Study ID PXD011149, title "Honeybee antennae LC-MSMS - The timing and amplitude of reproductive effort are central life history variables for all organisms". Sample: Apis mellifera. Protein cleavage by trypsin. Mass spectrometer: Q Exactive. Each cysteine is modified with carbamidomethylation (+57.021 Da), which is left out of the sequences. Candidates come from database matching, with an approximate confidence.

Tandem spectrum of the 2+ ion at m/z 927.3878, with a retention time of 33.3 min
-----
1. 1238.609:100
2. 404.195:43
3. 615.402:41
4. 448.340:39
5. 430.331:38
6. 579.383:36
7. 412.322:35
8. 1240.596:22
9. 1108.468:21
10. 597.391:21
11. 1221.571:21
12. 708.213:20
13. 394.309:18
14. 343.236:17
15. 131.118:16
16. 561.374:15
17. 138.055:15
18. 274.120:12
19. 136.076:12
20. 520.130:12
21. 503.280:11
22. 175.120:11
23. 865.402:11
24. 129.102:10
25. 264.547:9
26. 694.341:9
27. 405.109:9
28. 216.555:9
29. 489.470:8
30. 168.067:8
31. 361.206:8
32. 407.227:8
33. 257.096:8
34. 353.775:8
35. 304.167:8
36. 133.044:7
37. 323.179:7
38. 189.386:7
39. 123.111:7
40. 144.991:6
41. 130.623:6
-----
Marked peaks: y3 +PCK (404.20), y7 (865.40), y9 +NE (1108.47), y10 +I (1221.57), b2 +LC (274.12), y1-H2O (129.10), imm. C(cam) (133.04)
Interpretation: LCDEDINECLTSPCK
Confidence: fairly high
PTMs: only the fixed ones | Chemical formula: C73H120N20O30S3 | Calculated monoisotopic mass: 1852.7641 Da | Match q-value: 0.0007 | Protein match: Protein eyes shut (LOC726433, A0A7M7GT44) | Neutral mass: 1852.761 Da